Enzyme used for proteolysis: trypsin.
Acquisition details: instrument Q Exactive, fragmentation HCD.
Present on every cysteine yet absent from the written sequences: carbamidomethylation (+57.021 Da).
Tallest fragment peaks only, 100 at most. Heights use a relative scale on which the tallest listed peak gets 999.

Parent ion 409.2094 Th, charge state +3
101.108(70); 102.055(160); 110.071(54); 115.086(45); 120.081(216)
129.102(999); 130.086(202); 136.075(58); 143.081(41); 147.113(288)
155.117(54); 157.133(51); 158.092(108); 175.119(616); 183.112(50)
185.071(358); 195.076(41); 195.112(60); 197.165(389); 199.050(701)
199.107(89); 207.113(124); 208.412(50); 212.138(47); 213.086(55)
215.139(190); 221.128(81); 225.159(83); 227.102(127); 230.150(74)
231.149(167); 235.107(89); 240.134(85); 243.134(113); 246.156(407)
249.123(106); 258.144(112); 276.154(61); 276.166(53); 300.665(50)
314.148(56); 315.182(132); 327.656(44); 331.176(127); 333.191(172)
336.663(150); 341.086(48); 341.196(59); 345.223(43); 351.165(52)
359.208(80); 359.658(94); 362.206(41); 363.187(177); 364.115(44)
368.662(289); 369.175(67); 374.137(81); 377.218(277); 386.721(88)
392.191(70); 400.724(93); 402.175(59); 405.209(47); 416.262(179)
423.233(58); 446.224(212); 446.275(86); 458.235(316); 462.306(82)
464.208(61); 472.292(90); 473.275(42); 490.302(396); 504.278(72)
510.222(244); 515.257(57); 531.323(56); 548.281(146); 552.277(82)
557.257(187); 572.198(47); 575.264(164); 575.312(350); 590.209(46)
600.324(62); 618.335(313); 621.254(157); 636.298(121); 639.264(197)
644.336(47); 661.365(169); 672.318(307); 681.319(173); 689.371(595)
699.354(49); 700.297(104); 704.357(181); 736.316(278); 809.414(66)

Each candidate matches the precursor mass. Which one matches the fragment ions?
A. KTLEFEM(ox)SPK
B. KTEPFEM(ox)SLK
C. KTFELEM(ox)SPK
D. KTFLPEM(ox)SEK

Answer: D

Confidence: near certain, 99%
Interpreted peaks:
  147.113 y1
  276.154 y2
  363.187 y3
  510.222 y4
  639.264 y5
  736.316 y6
  368.662 y6^2
  230.150 b2
  377.218 b3
  490.302 b4
  129.102 y1-18
  130.086 y1-17
  258.144 y2-18
  446.224 y4-64
  575.264 y5-64
  621.254 y5-18
  672.318 y6-64
  336.663 y6-64^2
  359.658 y6-18^2
  212.138 b2-18
  359.208 b3-18
  472.292 b4-18
  473.275 b4-17
  101.108 a1
  462.306 a4
  362.206 internal TFL
  364.115 internal EM(ox)S
  374.137 internal PEM(ox)
  590.209 internal PEM(ox)SE
  102.055 Imm-E
  120.081 Imm-F